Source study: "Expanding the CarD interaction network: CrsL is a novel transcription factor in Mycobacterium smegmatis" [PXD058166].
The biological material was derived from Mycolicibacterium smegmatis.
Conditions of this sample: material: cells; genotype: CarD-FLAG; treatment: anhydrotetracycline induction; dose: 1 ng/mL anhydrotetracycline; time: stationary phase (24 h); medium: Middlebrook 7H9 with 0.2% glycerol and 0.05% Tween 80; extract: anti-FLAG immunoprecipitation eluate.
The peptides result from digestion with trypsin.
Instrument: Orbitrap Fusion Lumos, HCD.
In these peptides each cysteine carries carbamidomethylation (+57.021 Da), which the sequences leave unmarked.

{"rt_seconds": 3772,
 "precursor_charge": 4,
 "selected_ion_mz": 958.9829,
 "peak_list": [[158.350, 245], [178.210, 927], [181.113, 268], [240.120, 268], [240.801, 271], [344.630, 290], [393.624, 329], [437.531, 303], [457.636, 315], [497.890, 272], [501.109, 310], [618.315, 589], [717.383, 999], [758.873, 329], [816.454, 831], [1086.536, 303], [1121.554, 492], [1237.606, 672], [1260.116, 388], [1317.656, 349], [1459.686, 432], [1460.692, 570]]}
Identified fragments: y6 = 618.315, y7 = 717.383, y8 = 816.454, y23++ = 1121.554, b13 = 1237.606, b31++ = 1459.686
Potential peptides:
1. VGAEVVRGPEGADPASVAFDAVDHGISAGADVVVVDTAGR	60%
Observed mass: 3831.902 Da